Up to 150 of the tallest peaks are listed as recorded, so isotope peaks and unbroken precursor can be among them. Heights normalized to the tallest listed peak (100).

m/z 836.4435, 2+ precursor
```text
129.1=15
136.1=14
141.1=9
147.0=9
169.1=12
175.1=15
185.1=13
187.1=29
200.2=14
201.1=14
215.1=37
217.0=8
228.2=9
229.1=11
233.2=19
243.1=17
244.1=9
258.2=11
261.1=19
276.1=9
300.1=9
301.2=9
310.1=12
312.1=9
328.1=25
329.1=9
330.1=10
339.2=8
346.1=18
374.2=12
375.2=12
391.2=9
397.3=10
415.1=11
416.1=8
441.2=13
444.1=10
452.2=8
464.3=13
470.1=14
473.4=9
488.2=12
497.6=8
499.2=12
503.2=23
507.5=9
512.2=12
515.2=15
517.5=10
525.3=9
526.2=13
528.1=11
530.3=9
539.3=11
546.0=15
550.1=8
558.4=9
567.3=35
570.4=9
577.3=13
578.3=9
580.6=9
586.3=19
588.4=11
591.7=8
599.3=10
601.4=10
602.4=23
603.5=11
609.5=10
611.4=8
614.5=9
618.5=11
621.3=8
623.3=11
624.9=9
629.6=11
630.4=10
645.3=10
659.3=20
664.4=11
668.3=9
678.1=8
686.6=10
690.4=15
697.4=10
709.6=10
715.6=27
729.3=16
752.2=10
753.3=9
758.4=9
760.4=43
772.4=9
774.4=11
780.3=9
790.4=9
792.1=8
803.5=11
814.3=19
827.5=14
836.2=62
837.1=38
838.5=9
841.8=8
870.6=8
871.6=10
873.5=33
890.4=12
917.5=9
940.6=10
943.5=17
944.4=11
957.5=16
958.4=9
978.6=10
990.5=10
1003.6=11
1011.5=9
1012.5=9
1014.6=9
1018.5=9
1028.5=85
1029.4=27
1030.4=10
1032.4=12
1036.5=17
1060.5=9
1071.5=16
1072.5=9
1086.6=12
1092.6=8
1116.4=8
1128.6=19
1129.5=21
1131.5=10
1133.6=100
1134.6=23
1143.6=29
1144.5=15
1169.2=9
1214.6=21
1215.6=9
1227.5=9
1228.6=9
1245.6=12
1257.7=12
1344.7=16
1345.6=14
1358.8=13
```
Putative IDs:
1. DVLSEGQEVIVQVEK, 99%
Modifications: none
Formula: C72H122N18O27
Monoisotopic mass: 1670.8727 Da
Precursor error: -0.1 ppm
Explained intensity: 19%
Backbone bonds with an ion: 11 of 14
Order not shown by the fragments: D1-V2, E8-V9, I10-V11
Matched peaks: 129.1 [y1-H2O], 147.0 [y1], 187.1 [a2], 215.1 [b2], 276.1 [y2], 300.1 [a3], 310.1 [b3-H2O], 328.1 [b3], 375.2 [y3], 397.3 [b4-H2O], 415.1 [b4], 503.2 [y4], 526.2 [b5-H2O], 601.4 [b6], 697.4 [y6-H2O], 729.3 [b7], 827.5 [parent-H2O++], 943.5 [y8], 944.4 [y8 isotope], 957.5 [b9], 958.4 [b9 isotope], 1071.5 [y9], 1072.5 [y9 isotope], 1128.6 [y10], 1257.7 [y11], 1344.7 [y12], 1345.6 [y12 isotope]

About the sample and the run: Protease used: trypsin. Spectra were recorded on Orbitrap Fusion using HCD fragmentation. MS2 resolution: low (0.5 m/z tolerance).